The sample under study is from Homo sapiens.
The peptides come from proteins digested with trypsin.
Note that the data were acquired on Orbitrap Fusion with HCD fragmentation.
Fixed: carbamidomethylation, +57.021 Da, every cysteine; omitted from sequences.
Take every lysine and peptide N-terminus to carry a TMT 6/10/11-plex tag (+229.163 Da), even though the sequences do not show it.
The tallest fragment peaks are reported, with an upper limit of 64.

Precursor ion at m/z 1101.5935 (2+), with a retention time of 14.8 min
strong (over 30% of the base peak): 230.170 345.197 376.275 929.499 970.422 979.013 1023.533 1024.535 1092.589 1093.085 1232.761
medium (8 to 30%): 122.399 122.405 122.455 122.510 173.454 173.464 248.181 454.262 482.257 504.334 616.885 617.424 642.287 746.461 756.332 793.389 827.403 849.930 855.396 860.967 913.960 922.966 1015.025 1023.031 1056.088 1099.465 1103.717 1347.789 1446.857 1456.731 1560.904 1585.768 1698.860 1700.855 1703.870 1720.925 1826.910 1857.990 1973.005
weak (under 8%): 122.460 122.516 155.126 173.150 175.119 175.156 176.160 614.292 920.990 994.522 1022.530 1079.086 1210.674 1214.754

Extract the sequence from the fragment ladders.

From precursor m/z 1101.5935 and charge 2+, the neutral mass comes to 2201.172 Da.

Beginning at water plus a proton (19.018), read the y ions from the C-terminus:
y1 376.275: +357.257 = K(+229.16)
y2 504.334: +128.059 = Q
y3 617.424: +113.090 = L/I
y4 746.461: +129.037 = E
y5 1103.717: +357.256 = K(+229.16)
y6 1232.761: +129.044 = E
y7 1347.789: +115.028 = D
y8 1446.857: +99.068 = V
y9 1560.904: +114.047 = N
y10 1720.925: +160.021 = C(+57.02)
y11 1857.990: +137.065 = H
Remaining mass between the last y ion and MH+: 344.19 = D with the terminal +229.16

The b ladder begins at 1.007 (a proton) and is read from the N-terminus:
b1 345.197: +344.190 = D with the terminal +229.16
b2 482.257: +137.060 = H
b3 642.287: +160.030 = C(+57.02)
b4 756.332: +114.045 = N
b5 855.396: +99.064 = V
b6 970.422: +115.026 = D
b7 1099.465: +129.043 = E
b8 1456.731: +357.266 = K(+229.16)
b9 1585.768: +129.037 = E
b10 1698.860: +113.092 = L/I
b11 1826.910: +128.050 = Q
Mass difference, last b ion to MH+ minus H2O: 357.26 = K(+229.16)

The match is DHCNVDEKEIQK (calculated mass 2201.172 Da). The steps do not tell L from I, so the letters chosen there are not shown by the ladders.

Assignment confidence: 0.99
Ion assignments:
whole tag 230.17
b1 345.20
y1 376.28
a2 454.26
b2 482.26
y2 504.33
a3 614.29
y6 2+ 616.89
y3 617.42
b3 642.29
y4 746.46
b4 756.33
b9 2+ 793.39
a5 827.40
b10 2+ 849.93
b5 855.40
y10 2+ 860.97
b11 2+ 913.96
y11-NH3 2+ 920.99
y11 2+ 929.50
b6 970.42
parent-H2O 2+ 1092.59
parent-NH3 2+ 1093.09
b7 1099.47
y5 1103.72
y6-H2O 1214.75
y6 1232.76
y7 1347.79
y8 1446.86
b8 1456.73
y9 1560.90
b9 1585.77
b10 1698.86
y10 1720.93
b11 1826.91
y11 1857.99